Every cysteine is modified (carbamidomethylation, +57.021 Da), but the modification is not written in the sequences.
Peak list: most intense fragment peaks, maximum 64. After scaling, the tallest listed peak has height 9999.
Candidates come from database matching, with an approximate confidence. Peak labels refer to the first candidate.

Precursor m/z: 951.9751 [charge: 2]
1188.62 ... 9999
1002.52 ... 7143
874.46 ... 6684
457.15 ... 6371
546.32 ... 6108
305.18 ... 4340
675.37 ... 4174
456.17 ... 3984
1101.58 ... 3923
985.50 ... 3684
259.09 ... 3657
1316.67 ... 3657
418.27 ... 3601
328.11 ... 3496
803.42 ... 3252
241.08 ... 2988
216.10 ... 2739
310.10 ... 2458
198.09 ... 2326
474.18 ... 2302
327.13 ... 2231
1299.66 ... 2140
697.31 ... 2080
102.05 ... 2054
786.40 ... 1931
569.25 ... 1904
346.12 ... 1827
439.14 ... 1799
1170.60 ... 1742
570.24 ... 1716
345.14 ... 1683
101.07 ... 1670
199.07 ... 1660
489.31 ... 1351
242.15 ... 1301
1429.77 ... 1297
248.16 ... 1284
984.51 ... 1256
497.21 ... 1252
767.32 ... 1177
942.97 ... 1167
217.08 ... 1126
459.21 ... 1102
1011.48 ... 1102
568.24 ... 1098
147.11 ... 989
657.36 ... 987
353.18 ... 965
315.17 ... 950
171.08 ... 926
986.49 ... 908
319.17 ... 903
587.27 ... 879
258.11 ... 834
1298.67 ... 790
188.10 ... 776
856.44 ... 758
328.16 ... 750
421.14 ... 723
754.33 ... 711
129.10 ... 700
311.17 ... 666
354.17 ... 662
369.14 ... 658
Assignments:
101.07 a1
102.05 imm(E)
129.10 y1-H2O
147.11 y1
188.10 a2
198.09 b2-H2O
199.07 b2-NH3
216.10 b2
217.08 int(SE)
241.08 int(EE-H2O)
242.15 int(LQ)
248.16 y2
258.11 int(QE)
259.09 int(EE)
305.18 y3
315.17 int(QSV)
327.13 b3-H2O
328.11 b3-NH3
328.16 int(QAQ)
345.14 b3
346.12 int(SEE)
418.27 y4
456.17 b4-H2O
457.15 b4-NH3
459.21 int(SEEL)
474.18 b4
489.31 y5
546.32 y6
569.25 b5-H2O
570.24 b5-NH3
587.27 b5
657.36 y7-H2O
675.37 y7
697.31 b6-H2O
786.40 y8-NH3
803.42 y8
874.46 y9
942.97 precursor-H2O²⁺
984.51 y10-H2O
985.50 y10-NH3
1002.52 y10
1011.48 b9-H2O
1101.58 y11
1188.62 y12
1298.67 y13-H2O
1299.66 y13-NH3
1316.67 y13
1429.77 y14
Plausible peptides: {"QSEELQSVQAQEGALGTK": "very strong, 99%"}
PTMs: none; Molecular formula: C78H131N23O32; Calculated mass: 1901.9330 Da; Matched intensity: 88%; Backbone bonds with an ion: 16 of 17; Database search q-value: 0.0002; Order taken from the database: Q1-S2

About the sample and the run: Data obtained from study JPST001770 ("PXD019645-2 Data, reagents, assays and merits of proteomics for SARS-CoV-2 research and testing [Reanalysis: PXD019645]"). Protease for the digest: trypsin. The experiment used Orbitrap Fusion Lumos as its mass spectrometer.